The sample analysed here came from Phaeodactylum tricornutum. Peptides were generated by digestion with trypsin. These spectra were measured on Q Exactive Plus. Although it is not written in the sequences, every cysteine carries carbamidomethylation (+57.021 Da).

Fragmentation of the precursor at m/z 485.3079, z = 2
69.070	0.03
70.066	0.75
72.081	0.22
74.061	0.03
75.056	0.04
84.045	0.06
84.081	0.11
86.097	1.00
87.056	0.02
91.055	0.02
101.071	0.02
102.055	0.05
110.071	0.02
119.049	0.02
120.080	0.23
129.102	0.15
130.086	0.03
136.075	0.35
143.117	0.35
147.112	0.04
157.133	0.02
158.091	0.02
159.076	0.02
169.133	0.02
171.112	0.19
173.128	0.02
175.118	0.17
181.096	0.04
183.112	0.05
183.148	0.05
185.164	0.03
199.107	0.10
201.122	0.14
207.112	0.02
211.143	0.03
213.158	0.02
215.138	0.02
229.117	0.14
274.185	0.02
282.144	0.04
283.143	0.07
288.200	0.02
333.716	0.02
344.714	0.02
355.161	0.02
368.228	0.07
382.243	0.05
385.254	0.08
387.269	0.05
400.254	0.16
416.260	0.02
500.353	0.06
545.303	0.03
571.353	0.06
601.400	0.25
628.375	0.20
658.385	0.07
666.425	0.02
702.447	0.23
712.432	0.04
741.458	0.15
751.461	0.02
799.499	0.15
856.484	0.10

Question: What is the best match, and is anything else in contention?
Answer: GIPTTLLVR
Probability correct: 0.99

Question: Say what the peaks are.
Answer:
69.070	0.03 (none)
70.066	0.75 (immonium P)
72.081	0.22 (immonium V)
74.061	0.03 (immonium T)
75.056	0.04 (none)
84.045	0.06 (none)
84.081	0.11 (none)
86.097	1.00 (immonium L/I)
87.056	0.02 (none)
91.055	0.02 (none)
101.071	0.02 (none)
102.055	0.05 (none)
110.071	0.02 (none)
119.049	0.02 (none)
120.080	0.23 (none)
129.102	0.15 (none)
130.086	0.03 (none)
136.075	0.35 (none)
143.117	0.35 (a2)
147.112	0.04 (none)
157.133	0.02 (none)
158.091	0.02 (y1-NH3)
159.076	0.02 (none)
169.133	0.02 (none)
171.112	0.19 (b2)
173.128	0.02 (none)
175.118	0.17 (y1)
181.096	0.04 (int. PT-H2O)
183.112	0.05 (none)
183.148	0.05 (int. IP-CO)
185.164	0.03 (int. LV-CO)
199.107	0.10 (int. PT)
201.122	0.14 (none)
207.112	0.02 (none)
211.143	0.03 (int. IP)
213.158	0.02 (int. LV)
215.138	0.02 (int. TL)
229.117	0.14 (none)
274.185	0.02 (y2)
282.144	0.04 (none)
283.143	0.07 (none)
288.200	0.02 (none)
333.716	0.02 (none)
344.714	0.02 (none)
355.161	0.02 (none)
368.228	0.07 (none)
382.243	0.05 (none)
385.254	0.08 (none)
387.269	0.05 (y3)
400.254	0.16 (y7++)
416.260	0.02 (none)
500.353	0.06 (y4)
545.303	0.03 (none)
571.353	0.06 (none)
601.400	0.25 (y5)
628.375	0.20 (none)
658.385	0.07 (none)
666.425	0.02 (none)
702.447	0.23 (y6)
712.432	0.04 (none)
741.458	0.15 (none)
751.461	0.02 (none)
799.499	0.15 (y7)
856.484	0.10 (none)
Probably mixed in: IDLGSVPIR [z=2] - 229.117 = b2 | 288.200 = y2 | 385.254 = y3 | 571.353 = y5 | 628.375 = y6 | 741.458 = y7 | 856.484 = y8